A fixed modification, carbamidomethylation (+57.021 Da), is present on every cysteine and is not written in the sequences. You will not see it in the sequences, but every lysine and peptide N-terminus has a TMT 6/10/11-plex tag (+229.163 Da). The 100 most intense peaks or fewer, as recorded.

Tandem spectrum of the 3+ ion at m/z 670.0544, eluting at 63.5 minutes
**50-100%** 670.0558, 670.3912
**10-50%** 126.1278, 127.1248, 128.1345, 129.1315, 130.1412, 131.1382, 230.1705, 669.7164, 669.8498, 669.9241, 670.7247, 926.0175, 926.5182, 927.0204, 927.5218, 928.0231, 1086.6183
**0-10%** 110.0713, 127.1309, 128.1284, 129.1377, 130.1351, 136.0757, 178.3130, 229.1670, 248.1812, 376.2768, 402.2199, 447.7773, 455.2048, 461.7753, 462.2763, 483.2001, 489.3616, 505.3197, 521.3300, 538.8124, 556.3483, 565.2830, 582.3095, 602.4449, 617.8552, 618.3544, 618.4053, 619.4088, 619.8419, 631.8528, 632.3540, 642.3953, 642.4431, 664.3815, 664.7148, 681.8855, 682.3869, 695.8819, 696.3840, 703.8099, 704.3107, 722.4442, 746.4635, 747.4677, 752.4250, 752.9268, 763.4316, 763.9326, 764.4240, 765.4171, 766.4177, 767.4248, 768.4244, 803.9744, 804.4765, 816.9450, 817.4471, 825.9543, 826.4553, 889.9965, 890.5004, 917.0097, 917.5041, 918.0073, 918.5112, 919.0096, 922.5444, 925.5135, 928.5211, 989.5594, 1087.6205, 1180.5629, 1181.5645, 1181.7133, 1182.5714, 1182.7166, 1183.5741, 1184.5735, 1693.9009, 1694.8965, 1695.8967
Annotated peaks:
- 376.2768: y1 +K
- 505.3197: y2 +E
- 618.4053: y3 +I
- 746.4635: y4 +Q
- 989.5594: y6 +GW
- 1086.6183: y7 +P
- 722.4442: y8++ +K
- 803.9744: y9++ +Y
- 402.2199: b2 +GD
- 565.2830: b3 +Y
- 922.5444: b4 +K
- 461.7753: b4++
- 538.8124: b6++ +PG
- 631.8528: b7++ +W
- 695.8819: b8++ +Q
- 752.4250: b9++ +I
- 816.9450: b10++ +E
- 664.3815: prec-NH3+++
- 670.0558: prec+++
- 582.3095: int. PGWQI
- 136.0757: Imm-Y
- 230.1705: tag ion
- 126.1278: reporter
- 127.1248: reporter
- 127.1309: reporter
- 128.1284: reporter
- 128.1345: reporter
- 129.1315: reporter
- 129.1377: reporter
- 130.1351: reporter
- 130.1412: reporter
- 131.1382: reporter
- 462.2763: b4++ 13C
- 619.4088: y3 13C
- 632.3540: b7++ 13C
- 664.7148: prec-NH3+++ 13C
- 670.3912: prec+++ 13C
- 670.7247: prec+++ 13C2
- 696.3840: b8++ 13C
- 747.4677: y4 13C
- 752.9268: b9++ 13C
- 804.4765: y9++ 13C
- 817.4471: b10++ 13C
- 1087.6205: y7 13C
Hits:
  GDYKPGWQIEK (prob. 0.99)
Elemental formula: C85[13C]12H149N18[15N]3O24; Calculated monoisotopic mass: 2007.1398 Da; Error: +0.8 ppm; Bonds covered: 9 of 10; Residues whose order the peaks leave open: G1-D2

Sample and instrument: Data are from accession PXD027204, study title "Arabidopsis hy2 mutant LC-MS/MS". Sample: Arabidopsis thaliana. The sample: strain: Col-4; material: seedlings; genotype: wild type; medium: half-strength Murashige and Skoog, 1% sucrose, agar; fraction: 5. Digestion was done with trypsin. These are HCD spectra acquired on Orbitrap Fusion Lumos.